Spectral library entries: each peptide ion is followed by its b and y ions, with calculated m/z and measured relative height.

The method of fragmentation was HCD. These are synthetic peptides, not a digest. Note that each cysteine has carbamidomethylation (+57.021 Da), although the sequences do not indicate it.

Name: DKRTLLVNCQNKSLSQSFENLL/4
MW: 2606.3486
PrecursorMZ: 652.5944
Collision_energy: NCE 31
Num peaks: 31
132.102 999 y1
244.129 53 b2
245.186 317 y2
413.761 142 b7 2+
470.782 88 b8 2+
501.278 82 b4
519.944 56 b13 3+
550.798 84 b9 2+
586.649 113 b15 3+
614.827 80 b10 2+
629.335 216 b16 3+
635.340 103 y5
658.346 423 b17 3+
671.848 107 b11 2+
690.362 115 y12 2+
707.369 153 b18 3+
727.446 132 b6
735.896 107 b12 2+
750.383 346 b19 3+
779.412 234 b13 2+
788.397 244 b20 3+
788.750 200 y20 3+
826.092 239 b21 3+
835.954 288 b14 2+
879.470 272 b15 2+
943.499 412 b16 2+
987.015 448 b17 2+
1060.549 271 b18 2+
1125.071 260 b19 2+
1182.092 218 b20 2+
1182.621 135 y20 2+

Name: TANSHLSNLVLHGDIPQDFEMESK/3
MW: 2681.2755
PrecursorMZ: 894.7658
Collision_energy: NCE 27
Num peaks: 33
147.113 98 y1
234.145 267 y2
469.738 65 b9 2+
494.228 142 y4
511.226 173 b5
555.742 105 y9 2+
623.271 57 y5
624.310 196 b6
644.344 423 b12 2+
672.855 151 b13 2+
730.368 740 b14 2+
766.838 424 y13 2+
786.910 859 b15 2+
823.380 145 y14 2+
929.456 58 y16 2+
938.469 126 b9
956.979 140 b18 2+
1029.994 350 y18 2+
1037.537 271 b10
1086.536 358 y19 2+
1095.035 163 b20 2+
1110.477 999 y9
1150.621 366 b11
1155.065 168 y20 2+
1160.555 48 b21 2+
1198.581 102 y21 2+
1223.561 129 y10
1225.076 110 b22 2+
1255.603 113 y22 2+
1338.588 85 y11
1395.610 396 y12
1532.669 119 y13
1572.813 64 b15

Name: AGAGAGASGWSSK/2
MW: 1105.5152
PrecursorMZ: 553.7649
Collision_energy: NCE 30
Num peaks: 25
129.066 229 b2
147.113 31 y1
200.103 151 b3
234.145 61 y2
257.124 281 b4
321.177 155 y3
328.162 159 b5
385.183 37 b6
390.188 6 y8 2+
425.706 36 y9 2+
454.217 38 y10 2+
456.220 16 b7
489.736 34 y11 2+
507.256 51 y4
518.246 21 y12 2+
543.252 11 b8
564.278 130 y5
651.310 344 y6
722.347 195 y7
779.368 999 y8
786.353 5 b10
850.405 254 y9
907.427 437 y10
978.464 52 y11
1035.485 32 y12

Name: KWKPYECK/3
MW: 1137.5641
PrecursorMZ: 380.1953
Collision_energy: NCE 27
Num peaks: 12
147.113 155 y1
307.143 234 y2
315.182 162 b2
348.655 136 y5 2+
412.702 131 y6 2+
436.186 86 y3
443.277 28 b3
496.737 38 b7 2+
505.742 375 y7 2+
599.249 129 y4
696.302 999 y5
824.397 45 y6

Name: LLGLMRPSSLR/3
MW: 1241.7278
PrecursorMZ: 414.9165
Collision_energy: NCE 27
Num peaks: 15
175.119 22 y1
227.175 42 b2
280.164 1 y5 2+
284.197 9 b3
288.203 2 y2
358.214 7 y6 2+
375.235 1 y3
423.734 32 y7 2+
462.267 1 y4
480.276 25 y8 2+
508.787 999 y9 2+
559.320 33 y5
565.329 308 y10 2+
715.421 2 y6
955.539 3 b9

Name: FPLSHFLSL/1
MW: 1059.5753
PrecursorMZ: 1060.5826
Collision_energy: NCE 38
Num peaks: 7
219.134 156 y2
245.128 519 b2
358.213 275 b3
445.245 353 b4
582.303 999 b5
616.345 153 y5
729.372 383 b6

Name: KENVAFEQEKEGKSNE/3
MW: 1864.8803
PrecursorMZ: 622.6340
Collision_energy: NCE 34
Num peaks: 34
148.060 320 y1
258.145 319 b2
262.103 303 y2
271.650 99 b5 2+
349.135 180 y3
372.188 188 b3
396.198 370 y7 2+
409.706 109 b7 2+
471.256 399 b4
477.230 188 y4
524.749 149 y9 2+
534.252 684 y5
542.293 999 b5
589.270 258 y10 2+
662.804 264 y11 2+
663.294 796 y6
666.825 136 b11 2+
689.362 786 b6
695.336 127 b12 2+
698.323 609 y12 2+
747.857 144 y13 2+
759.383 88 b13 2+
791.389 700 y7
802.899 100 b14 2+
804.879 344 y14 2+
818.404 406 b7
869.400 349 y15 2+
920.432 422 y8
946.463 218 b8
1048.491 309 y9
1075.505 197 b9
1177.533 196 y10
1324.602 134 y11
1395.639 160 y12

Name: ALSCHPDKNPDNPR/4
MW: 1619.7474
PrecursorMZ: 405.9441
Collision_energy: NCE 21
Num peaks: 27
175.119 2 y1
185.128 56 b2
272.172 9 y2
299.651 55 y5 2+
351.509 28 y9 3+
356.672 13 y6 2+
386.215 27 y3
397.195 57 y10 3+
420.720 4 y7 2+
450.535 23 b12 3+
450.539 23 y11 3+
455.216 6 b8 2+
478.233 5 y8 2+
479.549 999 y12 3+
482.886 10 b13 3+
501.242 8 y4
512.237 4 b9 2+
517.244 199 y13 3+
526.760 107 y9 2+
569.250 3 b5
595.289 46 y10 2+
598.294 61 y5
675.299 5 b12 2+
675.304 5 y11 2+
712.337 7 y6
718.820 8 y12 2+
955.459 3 y8

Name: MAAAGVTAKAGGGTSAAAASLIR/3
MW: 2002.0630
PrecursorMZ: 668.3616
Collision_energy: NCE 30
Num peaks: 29
175.119 102 y1
203.085 667 b2
274.122 871 b3
288.203 57 y2
345.159 216 b4
401.287 47 y3
402.181 122 b5
488.319 248 y4
501.249 202 b6
559.356 434 y5
602.297 99 b7
630.393 567 y6
665.875 186 y15 2+
673.334 65 b8
687.346 72 b17 2+
701.430 813 y7
751.918 656 y17 2+
772.468 260 y8
801.452 245 y18 2+
829.963 999 y19 2+
859.500 287 y9
865.481 596 y20 2+
901.000 676 y21 2+
936.518 422 y22 2+
960.547 57 y10
1017.569 63 y11
1074.590 111 y12
1131.612 330 y13
1202.649 414 y14